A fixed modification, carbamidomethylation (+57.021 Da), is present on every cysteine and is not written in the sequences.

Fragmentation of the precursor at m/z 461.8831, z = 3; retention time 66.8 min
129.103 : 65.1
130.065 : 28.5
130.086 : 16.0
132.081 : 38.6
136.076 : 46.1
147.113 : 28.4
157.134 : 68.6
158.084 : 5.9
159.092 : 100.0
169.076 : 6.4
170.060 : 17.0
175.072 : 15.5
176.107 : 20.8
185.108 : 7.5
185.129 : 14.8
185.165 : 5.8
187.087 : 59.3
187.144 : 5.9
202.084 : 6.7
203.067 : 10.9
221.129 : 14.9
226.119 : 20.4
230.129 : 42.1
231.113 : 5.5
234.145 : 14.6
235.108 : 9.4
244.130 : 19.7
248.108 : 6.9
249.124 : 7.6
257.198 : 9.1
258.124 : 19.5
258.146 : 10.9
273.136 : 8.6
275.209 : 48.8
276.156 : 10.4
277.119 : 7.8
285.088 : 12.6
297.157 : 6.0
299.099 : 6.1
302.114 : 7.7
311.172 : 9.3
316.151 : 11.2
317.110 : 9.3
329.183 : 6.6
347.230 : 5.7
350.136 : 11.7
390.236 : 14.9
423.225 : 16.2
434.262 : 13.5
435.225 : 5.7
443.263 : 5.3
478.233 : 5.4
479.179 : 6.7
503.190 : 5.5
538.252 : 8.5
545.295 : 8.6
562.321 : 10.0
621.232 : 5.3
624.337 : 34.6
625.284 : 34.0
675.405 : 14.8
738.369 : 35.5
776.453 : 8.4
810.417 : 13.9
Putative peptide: AWDSNWYADKK
Confidence: very high
Modified residues: none; Monoisotopic mass: 1382.6255 Da; Precursor error: +1.4 ppm; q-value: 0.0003; Order not shown by the fragments: A1-W2, D3-N5, Y7-A8
Peak annotations: 159.09 -> W immonium; 129.10 -> y1-H2O; 275.21 -> y2; 136.08 -> Y immonium; 230.13 -> a2; 624.34 -> y5; 147.11 -> y1; 258.12 -> b2; 130.09 -> y1-NH3; 390.24 -> y3; 810.42 -> y6; 350.14 -> internal-YAD; 317.11 -> internal-DSN; 257.20 -> y2-H2O; 299.10 -> internal-DSN-H2O; 503.19 -> internal-WDSN; 478.23 -> internal-YADK; 443.26 -> y4-H2O
Apparently also in the isolation window: AIISDFEK, charge 2, m/z 461.75; its peaks: 185.13 -> b2; 276.16 -> y2; 423.23 -> y3; 538.25 -> y4; 625.28 -> y5; 738.37 -> y6

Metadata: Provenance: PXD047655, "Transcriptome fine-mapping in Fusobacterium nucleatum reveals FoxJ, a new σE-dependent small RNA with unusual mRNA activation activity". The sample was prepared from Fusobacterium nucleatum subsp. nucleatum ATCC 23726. The sample was digested using trypsin. The measurements used Orbitrap Fusion as the mass spectrometer and HCD for fragmentation.